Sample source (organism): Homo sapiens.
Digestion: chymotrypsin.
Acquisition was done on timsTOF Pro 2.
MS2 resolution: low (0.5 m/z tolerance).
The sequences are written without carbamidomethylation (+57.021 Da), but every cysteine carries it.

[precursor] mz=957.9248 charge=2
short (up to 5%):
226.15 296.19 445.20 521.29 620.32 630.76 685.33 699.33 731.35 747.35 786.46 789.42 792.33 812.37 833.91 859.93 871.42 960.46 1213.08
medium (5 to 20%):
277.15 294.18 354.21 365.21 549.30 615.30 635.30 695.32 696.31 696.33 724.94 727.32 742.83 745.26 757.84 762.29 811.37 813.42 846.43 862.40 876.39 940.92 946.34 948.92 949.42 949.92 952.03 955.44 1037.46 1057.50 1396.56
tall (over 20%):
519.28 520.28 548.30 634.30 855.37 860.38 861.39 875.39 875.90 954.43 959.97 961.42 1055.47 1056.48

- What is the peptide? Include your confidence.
  #1 TMLDHEQVTPEDPGAQF (0.99)

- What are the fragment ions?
  294.18 → y2 +QF
365.21 → y3 +A
519.28 → y5 +PG
634.30 → y6 +D
860.38 → y8 +PE
961.42 → y9 +T
727.32 → b6
855.37 → b7 +Q
954.43 → b8 +V
1055.47 → b9 +T
1396.56 → b12 +PED
875.39 → b16(2+)
277.15 → y2-NH3
745.26 → y7-H2O
1037.46 → b9-H2O
699.33 → a6
948.92 → precursor-H2O(2+)
520.28 → y5+i
635.30 → y6+i
861.39 → y8+i
955.44 → b8+i
1056.48 → b9+i